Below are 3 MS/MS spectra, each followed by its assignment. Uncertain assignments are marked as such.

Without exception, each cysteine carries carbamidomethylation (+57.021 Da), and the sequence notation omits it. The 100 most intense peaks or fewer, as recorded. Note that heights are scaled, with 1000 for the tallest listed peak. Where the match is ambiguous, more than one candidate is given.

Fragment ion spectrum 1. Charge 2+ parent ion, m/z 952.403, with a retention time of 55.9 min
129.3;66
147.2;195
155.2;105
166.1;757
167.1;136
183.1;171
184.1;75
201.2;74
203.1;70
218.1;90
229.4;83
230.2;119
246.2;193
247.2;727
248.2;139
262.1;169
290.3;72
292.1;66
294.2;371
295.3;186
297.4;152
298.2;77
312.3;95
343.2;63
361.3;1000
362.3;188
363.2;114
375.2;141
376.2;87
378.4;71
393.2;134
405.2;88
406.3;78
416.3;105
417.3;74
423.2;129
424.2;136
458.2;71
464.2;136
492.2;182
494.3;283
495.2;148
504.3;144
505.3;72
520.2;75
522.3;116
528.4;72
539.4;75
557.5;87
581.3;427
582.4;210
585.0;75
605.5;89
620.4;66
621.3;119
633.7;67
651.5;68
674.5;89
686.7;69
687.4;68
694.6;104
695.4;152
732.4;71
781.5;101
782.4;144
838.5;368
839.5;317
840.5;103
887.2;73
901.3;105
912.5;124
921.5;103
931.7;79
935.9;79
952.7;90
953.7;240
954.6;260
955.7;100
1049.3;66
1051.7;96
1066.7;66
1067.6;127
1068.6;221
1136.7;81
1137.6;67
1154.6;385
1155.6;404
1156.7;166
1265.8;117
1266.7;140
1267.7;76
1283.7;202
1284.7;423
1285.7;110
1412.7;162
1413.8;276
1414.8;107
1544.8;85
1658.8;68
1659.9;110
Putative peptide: VM(+15.99)NMEESNN(+0.98)GSLSAEFK (90%) or VM(+15.99)NMEESN(+0.98)NGSLSAEFK (10%)
Positional isomers that this scan does not fully resolve.
Chemical formula: C77H122N20O32S2; From protein: Signal transducer and activator of transcription 3 (STAT3, P40763); Location: 393-409
Peak labels for the first candidate: 129.3 = y1-H2O+; 147.2 = y1+; 247.2 = b2+; 294.2 = y2+; 343.2 = b3-H2O+; 361.3 = b3+; 362.3 = b3+ isotope; 405.2 = y3-H2O+; 423.2 = y3+; 464.2 = a4+; 492.2 = b4+; 494.3 = y4+; 581.3 = y5+; 582.4 = y5+ isotope; 621.3 = b5+; 694.6 = y6+; 732.4 = b6-H2O+; 781.5 = y7+; 838.5 = y8+; 1049.3 = b9-NH3+; 1067.6 = y10+; 1154.6 = y11+; 1283.7 = y12+; 1412.7 = y13+

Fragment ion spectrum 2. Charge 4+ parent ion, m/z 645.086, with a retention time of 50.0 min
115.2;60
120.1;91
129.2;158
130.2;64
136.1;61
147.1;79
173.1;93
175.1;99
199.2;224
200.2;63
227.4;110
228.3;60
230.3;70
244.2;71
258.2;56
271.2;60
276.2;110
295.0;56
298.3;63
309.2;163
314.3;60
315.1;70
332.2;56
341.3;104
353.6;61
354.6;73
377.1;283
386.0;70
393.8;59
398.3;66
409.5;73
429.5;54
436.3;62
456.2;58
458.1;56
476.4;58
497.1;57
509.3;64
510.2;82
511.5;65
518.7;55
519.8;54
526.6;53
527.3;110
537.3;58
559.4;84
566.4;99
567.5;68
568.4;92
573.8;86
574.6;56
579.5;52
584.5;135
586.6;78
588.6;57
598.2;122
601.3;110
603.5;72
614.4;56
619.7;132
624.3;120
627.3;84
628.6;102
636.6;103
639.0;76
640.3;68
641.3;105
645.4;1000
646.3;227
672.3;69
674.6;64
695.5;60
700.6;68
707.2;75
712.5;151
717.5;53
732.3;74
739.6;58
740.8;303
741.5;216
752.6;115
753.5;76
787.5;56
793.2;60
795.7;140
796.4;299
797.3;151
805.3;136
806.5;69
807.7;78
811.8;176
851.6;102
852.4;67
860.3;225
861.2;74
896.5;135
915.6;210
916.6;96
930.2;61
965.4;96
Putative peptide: LLQTAATAAQQGGQAN(+0.98)HPTAAVVTEK (90%) or LLQTAATAAQQGGQ(+0.98)ANHPTAAVVTEK (5%)
Positional isomers that this scan does not fully resolve.
Chemical formula: C109H181N33O39; From protein: Signal transducer and activator of transcription 3 (STAT3, P40763); Location: 115-140
Peak labels for the first candidate: 147.1 = y1+; 199.2 = a2+; 276.2 = y2+; 377.1 = y3+; 456.2 = b4+; 476.4 = y4+; 509.3 = b5-H2O+; 510.2 = b5-NH3+; 527.3 = b5+; 598.2 = b6+; 712.5 = y14++; 717.5 = y7+; 740.8 = y15++; 805.3 = y16++; 915.6 = y9+; 916.6 = y9+ isotope

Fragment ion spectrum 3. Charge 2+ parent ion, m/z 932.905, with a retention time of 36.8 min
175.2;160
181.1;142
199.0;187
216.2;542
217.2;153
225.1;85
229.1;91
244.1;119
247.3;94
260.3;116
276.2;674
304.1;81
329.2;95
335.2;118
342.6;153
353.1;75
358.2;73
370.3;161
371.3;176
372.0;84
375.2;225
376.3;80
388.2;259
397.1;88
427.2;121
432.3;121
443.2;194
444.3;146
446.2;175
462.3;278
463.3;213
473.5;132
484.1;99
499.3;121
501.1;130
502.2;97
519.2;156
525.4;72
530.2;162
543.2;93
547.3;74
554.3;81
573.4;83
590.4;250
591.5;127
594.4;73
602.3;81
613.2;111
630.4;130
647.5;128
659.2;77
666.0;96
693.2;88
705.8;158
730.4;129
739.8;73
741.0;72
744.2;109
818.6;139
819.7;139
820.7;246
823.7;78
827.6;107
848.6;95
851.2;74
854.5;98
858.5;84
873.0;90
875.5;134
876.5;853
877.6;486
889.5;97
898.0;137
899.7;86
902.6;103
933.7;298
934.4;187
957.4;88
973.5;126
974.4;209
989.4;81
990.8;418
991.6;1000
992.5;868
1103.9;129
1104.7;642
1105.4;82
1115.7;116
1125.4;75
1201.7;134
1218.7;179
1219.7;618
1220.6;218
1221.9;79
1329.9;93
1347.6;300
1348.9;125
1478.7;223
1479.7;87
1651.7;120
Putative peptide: SQGDMQDLNGNN(+0.98)QSVTR (75%) or SQGDMQDLNGNNQ(+0.98)SVTR (10%) or SQGDMQDLNGN(+0.98)NQSVTR (5%)
Positional isomers that this scan does not fully resolve.
From protein: Signal transducer and activator of transcription 3 (STAT3, P40763); Location: 181-197
Peak labels for the first candidate: 175.2 = y1+; 199.0 = b2-NH3+; 216.2 = b2+; 276.2 = y2+; 358.2 = y3-NH3+; 375.2 = y3+; 376.3 = y3+ isotope; 388.2 = b4+; 462.3 = y4+; 519.2 = b5+; 590.4 = y5+; 591.5 = y5+ isotope; 630.4 = b6-NH3+; 739.8 = y13++; 875.5 = b8+; 876.5 = y8+; 877.6 = y8+ isotope; 889.5 = y16++; 973.5 = y9-NH3+; 989.4 = b9+; 1218.7 = y11+

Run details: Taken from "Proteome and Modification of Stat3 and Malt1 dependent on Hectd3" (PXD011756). The sample originates from Homo sapiens. Sample details: strain: HEK293T; material: cells; treatment: no Hectd3 co-transfection; bait: Flag-Stat3 with HA-ubiquitin; extract: anti-Flag immunoprecipitation. The proteins underwent trypsin digestion. Instrument: LTQ FT (fragmentation by HCD). Expect fragment mass errors of up to 0.5 m/z.